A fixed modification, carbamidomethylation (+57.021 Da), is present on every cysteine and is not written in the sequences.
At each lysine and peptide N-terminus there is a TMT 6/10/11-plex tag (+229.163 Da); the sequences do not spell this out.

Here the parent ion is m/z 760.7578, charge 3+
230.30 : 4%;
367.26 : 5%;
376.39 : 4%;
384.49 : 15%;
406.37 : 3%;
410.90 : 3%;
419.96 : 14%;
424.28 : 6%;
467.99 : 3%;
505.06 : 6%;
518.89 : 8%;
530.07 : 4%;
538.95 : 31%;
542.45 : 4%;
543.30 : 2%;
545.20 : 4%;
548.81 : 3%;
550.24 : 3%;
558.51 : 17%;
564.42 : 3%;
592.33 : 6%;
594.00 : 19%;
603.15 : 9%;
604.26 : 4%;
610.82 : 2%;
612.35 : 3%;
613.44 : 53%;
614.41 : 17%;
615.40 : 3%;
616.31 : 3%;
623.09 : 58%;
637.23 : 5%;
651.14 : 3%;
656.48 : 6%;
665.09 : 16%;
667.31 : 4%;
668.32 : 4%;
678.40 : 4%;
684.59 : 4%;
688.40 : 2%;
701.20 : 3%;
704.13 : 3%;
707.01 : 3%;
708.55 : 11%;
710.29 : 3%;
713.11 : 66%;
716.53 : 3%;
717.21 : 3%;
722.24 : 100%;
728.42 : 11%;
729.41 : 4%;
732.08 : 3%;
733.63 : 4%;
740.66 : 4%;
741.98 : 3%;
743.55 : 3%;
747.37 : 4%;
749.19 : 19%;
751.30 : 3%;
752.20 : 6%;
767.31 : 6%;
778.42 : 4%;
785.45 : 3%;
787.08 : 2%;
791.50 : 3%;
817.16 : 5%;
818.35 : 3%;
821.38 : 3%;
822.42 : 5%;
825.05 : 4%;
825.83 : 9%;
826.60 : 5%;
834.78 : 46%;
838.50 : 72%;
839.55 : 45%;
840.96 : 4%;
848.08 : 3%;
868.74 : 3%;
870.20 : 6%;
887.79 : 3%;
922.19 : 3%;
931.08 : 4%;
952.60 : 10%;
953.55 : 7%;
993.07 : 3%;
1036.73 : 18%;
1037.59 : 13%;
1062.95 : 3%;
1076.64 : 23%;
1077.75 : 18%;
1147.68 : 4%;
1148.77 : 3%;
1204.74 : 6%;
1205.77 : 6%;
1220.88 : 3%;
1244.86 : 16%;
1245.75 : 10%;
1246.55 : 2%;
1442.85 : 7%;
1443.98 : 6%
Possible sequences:
1. ALGAAPGAPTPAPGTLASFVER (almost certain)
Modifications: only the fixed ones; Monoisotopic mass: 2279.2477 Da; Backbone bonds with an ion: 9 of 21; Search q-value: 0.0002; Source protein: UvrD-like helicase ATP-binding domain-containing protein (PAPYR_3651, A0ABQ8UM44)
Annotated peaks: 550.24 [y4], 708.55 [y6], 1076.64 [y10], 538.95 [y10^2], 1147.68 [y11], 1244.86 [y12], 623.09 [y12^2], 1442.85 [y14], 722.24 [y14^2], 834.78 [y17^2], 870.20 [y18^2], 542.45 [b4], 613.44 [b5], 384.49 [b7^2], 838.50 [b8], 419.96 [b8^2], 1036.73 [b10], 1204.74 [b12], 603.15 [b12^2], 713.11 [y14-H2O^2], 558.51 [b11-H2O^2], 594.00 [b12-H2O^2], 825.83 [y17-H2O^2 or y17-NH3^2], 614.41 [b5 M+1], 839.55 [b8 M+1], 1037.59 [b10 M+1], 1077.75 [y10 M+1], 1148.77 [y11 M+1], 1205.77 [b12 M+1], 1245.75 [y12 M+1], 1443.98 [y14 M+1]

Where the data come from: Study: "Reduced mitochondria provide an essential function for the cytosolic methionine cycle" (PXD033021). The origin of the sample is Paratrimastix pyriformis. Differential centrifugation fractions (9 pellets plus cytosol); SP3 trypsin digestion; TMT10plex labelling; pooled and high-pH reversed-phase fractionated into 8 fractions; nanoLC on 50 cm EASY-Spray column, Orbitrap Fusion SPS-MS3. Recorded for this sample: material: cells; tmt channels: differential centrifugation subcellular fractions (LOPIT). Protease used: trypsin. Which instrument and fragmentation? Orbitrap Fusion and CID. The fragment scans are low resolution (about ±0.5 m/z).